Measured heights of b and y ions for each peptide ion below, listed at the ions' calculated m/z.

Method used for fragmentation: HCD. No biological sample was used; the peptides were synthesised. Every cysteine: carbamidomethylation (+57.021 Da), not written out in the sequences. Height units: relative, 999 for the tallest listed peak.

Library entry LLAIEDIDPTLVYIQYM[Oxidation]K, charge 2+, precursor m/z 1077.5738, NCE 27
147.11 (20) "y1"
227.18 (260) "b2"
294.15 (120) "y2"
298.21 (809) "b3"
411.30 (270) "b4"
457.21 (210) "y3"
540.34 (190) "b5"
585.27 (460) "y4"
636.34 (30) "y10^2"
655.37 (729) "b6"
698.35 (230) "y5"
768.45 (340) "b7"
861.42 (689) "y6"
872.43 (30) "y14^2"
883.48 (569) "b8"
928.97 (60) "y15^2"
960.49 (300) "y7"
964.49 (40) "y16^2"
1073.57 (90) "y8"
1081.58 (60) "b10"
1174.62 (50) "y9"
1194.66 (70) "b11"
1271.67 (999) "y10"
1293.73 (120) "b12"
1386.70 (699) "y11"
1456.79 (40) "b13"
1499.78 (130) "y12"
1569.88 (20) "b14"
1614.81 (140) "y13"
1743.85 (120) "y14"

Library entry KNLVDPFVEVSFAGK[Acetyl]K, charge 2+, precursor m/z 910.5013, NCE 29
147.11 (80) "y1"
243.15 (220) "b2"
317.22 (220) "y2"
356.23 (270) "b3"
374.24 (280) "y3"
445.28 (210) "y4"
455.30 (300) "b4"
570.32 (999) "b5"
571.32 (589) "b10^2"
592.35 (130) "y5"
679.38 (410) "y6"
778.45 (90) "y7"
907.49 (220) "y8"
913.51 (70) "b8"
1006.56 (70) "y9"
1250.68 (759) "y11"
1365.70 (250) "y12"

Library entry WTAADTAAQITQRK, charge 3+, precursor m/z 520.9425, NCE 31
147.11 (390) "y1"
216.14 (20) "y3^2"
266.66 (30) "y4^2"
288.13 (140) "b2"
303.21 (80) "y2"
323.21 (60) "y5^2"
387.24 (90) "y6^2"
422.75 (180) "y7^2"
431.27 (130) "y3"
458.27 (160) "y8^2"
508.80 (330) "y9^2"
532.32 (609) "y4"
566.31 (270) "y10^2"
601.83 (519) "y11^2"
637.35 (999) "y12^2"
645.40 (440) "y5"
687.87 (589) "y13^2"
707.86 (100) "b13^2"
773.46 (410) "y6"
844.50 (420) "y7"
915.54 (170) "y8"
1016.58 (100) "y9"

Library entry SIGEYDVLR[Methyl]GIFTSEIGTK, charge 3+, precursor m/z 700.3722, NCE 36
147.11 (150) "y1"
201.12 (290) "b2"
248.16 (150) "y2"
258.14 (90) "b3"
305.18 (390) "y3"
418.27 (230) "y4"
634.34 (30) "y6"
717.92 (200) "y13^2"
735.39 (40) "y7"
775.43 (100) "y14^2"
856.96 (300) "y15^2"
882.46 (110) "y8"
921.49 (80) "y16^2"
950.00 (999) "y17^2"
1052.56 (80) "y10"

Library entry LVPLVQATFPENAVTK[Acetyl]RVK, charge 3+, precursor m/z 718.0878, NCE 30
147.11 (41) "y1"
213.16 (265) "b2"
310.21 (387) "b3"
337.22 (20) "y5^2"
386.76 (61) "y6^2"
402.28 (41) "y3"
422.27 (20) "y7^2"
423.30 (41) "b4"
479.30 (82) "y8^2"
522.36 (20) "b5"
572.39 (61) "y4"
592.34 (571) "y10^2"
665.88 (224) "y11^2"
673.44 (306) "y5"
716.40 (428) "y12^2"
751.92 (734) "y13^2"
772.50 (163) "y6"
815.95 (877) "y14^2"
843.54 (82) "y7"
865.48 (999) "y15^2"
922.03 (204) "y16^2"
957.58 (102) "y8"
970.55 (755) "y17^2"
1086.63 (41) "y9"
1183.68 (428) "y10"
1330.75 (82) "y11"
1431.80 (61) "y12"
1502.83 (41) "y13"

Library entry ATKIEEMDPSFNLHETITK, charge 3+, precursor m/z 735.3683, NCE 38
147.11 (589) "y1"
173.09 (170) "b2"
248.16 (999) "y2"
301.19 (310) "b3"
361.24 (180) "y3"
364.70 (200) "y6^2"
414.27 (719) "b4"
462.29 (470) "y4"
543.31 (180) "b5"
551.80 (50) "y9^2"
591.33 (440) "y5"
643.84 (579) "y11^2"
672.36 (120) "b6"
701.35 (40) "y12^2"
728.39 (859) "y6"
803.40 (110) "b7"
807.39 (50) "b14^2"
841.48 (340) "y7"
918.42 (400) "b8"
955.52 (430) "y8"
1102.59 (270) "y9"
1189.62 (250) "y10"
1286.67 (609) "y11"
1401.70 (60) "y12"

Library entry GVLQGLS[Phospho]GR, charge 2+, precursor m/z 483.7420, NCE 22
157.10 (210) "b2"
175.12 (10) "y1"
232.14 (60) "y2"
270.18 (310) "b3"
349.16 (240) "y6^2"
398.24 (120) "b4"
399.14 (130) "y3"
405.70 (999) "y7^2"
455.23 (170) "y8^2"
512.22 (50) "y4"
568.35 (30) "b6"
569.24 (819) "y5"
697.30 (120) "y6"
810.39 (310) "y7"